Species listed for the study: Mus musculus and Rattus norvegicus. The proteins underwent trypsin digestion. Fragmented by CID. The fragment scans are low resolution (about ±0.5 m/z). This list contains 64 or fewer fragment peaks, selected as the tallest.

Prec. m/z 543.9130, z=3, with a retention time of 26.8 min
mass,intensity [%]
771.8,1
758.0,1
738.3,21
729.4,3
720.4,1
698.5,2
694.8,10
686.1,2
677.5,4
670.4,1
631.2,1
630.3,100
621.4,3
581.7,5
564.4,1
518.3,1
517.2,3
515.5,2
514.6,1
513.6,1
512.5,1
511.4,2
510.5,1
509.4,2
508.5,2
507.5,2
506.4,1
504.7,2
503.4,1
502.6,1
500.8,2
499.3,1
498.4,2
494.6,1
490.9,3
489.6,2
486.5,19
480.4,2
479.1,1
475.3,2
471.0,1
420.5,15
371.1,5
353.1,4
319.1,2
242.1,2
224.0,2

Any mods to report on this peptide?
Yes. Mods: carbamidomethylation on C11.

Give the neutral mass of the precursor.
1628.717 Da, found by subtracting 1.00728 from the m/z and multiplying the difference by 3.

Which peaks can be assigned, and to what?
| m/z | ion |
|---|---|
| 581.7 | y10 2+ |
| 630.3 | y11 2+ |
| 420.5 | y11 3+ |
| 694.8 | y12 2+ |
| 738.3 | y13 2+ |
| 371.1 | b4 |
| 621.4 | y11-H2O 2+ |
| 729.4 | y13-H2O 2+ |
| 224.0 | b3-H2O |
| 353.1 | b4-H2O |

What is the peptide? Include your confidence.
* GPSEPPDRLSC[Carbamidomethyl]DGSR 0.99

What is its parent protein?
Gamma-aminobutyric acid type B receptor subunit 1 (Gabbr1, Q9WV18, Mus musculus), residues 940 to 954; the same sequence is also encoded elsewhere (other genes: 1).